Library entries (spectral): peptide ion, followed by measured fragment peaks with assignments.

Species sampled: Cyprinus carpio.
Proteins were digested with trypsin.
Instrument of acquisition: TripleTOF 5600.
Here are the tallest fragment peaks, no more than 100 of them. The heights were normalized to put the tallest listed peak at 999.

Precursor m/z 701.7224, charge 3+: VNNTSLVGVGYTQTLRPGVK
120.079 63
129.102 130 y1-H2O
130.088 50 y1-NH3
136.077 64 Y immonium
147.113 51 y1
157.098 38 internal VG
185.162 39
197.092 77 b2-NH3
214.115 217 b2
216.102 103
229.094 59 internal NN
247.146 64
267.108 52
284.157 90
311.140 63 b3-NH3
313.106 63
328.162 102 b3
357.214 65 internal SLVG
374.194 63
398.207 114
400.253 259 y4
400.725 77
401.233 89
412.179 90 b4-NH3
422.236 63
429.220 72
482.191 64
495.287 64
549.260 63
555.280 77
556.359 155 y5
577.260 63
605.321 63
610.343 142 y11++
612.285 89
615.349 63
657.346 77
659.870 127 y12++
669.435 88 y6
669.847 65
688.386 300 y13++
737.925 376 y14++
770.485 220 y7
794.465 156 y15++
800.445 153
815.402 65
820.445 63
837.974 390 y16++
838.487 142
871.476 63
881.514 53 y8-NH3
888.480 127
898.537 217 y8
974.459 39
976.510 63
994.042 64 y19-NH3++
999.595 300 y9
1002.556 117 y19++
1073.567 75
1075.579 27
1091.583 89
1162.636 206 y10
1202.677 88 y11-NH3
1219.679 999 y11
1238.519 39
1247.677 102
1275.705 77
1318.750 182 y12
1346.756 63
1358.738 63 y13-NH3
1359.764 38
1375.769 592 y13
1376.717 42
1376.792 114
1391.590 25
1401.666 84
1430.853 25
1441.808 25
1474.838 149 y14
1490.802 38
1539.712 14
1541.722 25
1587.795 13
1587.868 13
1674.922 52 y16
1752.868 13
1890.047 180 y18
Confidence: 0.99